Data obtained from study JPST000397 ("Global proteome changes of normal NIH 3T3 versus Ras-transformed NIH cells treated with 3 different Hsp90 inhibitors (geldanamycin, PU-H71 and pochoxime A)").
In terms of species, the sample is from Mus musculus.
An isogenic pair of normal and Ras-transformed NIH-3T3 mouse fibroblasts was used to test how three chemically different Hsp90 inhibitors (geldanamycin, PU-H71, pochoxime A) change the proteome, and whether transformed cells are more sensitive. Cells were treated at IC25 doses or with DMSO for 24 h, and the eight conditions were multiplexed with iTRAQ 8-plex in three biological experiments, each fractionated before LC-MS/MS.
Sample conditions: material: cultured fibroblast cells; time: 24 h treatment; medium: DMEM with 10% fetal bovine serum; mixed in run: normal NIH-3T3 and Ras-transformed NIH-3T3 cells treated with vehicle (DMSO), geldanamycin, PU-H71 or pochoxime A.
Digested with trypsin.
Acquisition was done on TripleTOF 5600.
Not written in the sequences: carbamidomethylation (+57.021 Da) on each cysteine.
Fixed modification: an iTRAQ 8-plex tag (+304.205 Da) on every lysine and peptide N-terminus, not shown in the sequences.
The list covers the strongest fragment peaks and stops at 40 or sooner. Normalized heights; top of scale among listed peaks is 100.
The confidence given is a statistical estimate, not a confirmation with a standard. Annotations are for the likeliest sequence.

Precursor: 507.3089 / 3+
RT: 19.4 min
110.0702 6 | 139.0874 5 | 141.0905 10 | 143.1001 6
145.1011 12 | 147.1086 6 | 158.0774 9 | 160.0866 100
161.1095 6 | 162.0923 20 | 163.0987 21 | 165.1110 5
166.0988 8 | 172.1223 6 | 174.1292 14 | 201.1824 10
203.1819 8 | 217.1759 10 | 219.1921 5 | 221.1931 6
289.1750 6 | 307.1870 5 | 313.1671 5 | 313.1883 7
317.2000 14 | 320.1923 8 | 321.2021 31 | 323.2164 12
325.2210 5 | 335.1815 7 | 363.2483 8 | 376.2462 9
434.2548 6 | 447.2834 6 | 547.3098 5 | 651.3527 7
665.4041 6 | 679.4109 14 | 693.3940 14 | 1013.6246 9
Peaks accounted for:
679.4109: y3 +PMK
376.2462: b1 +A
Best candidate: AVTPAPPMK
Estimated confidence: 90%
Modified residues: only the fixed ones | Bond coverage: 2 of 8 | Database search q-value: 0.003 | Protein match: NADH dehydrogenase [ubiquinone] 1 alpha subcomplex subunit 7 (Ndufa7, Q9Z1P6) | Taxon: Mus musculus | Observed mass: 1518.905 Da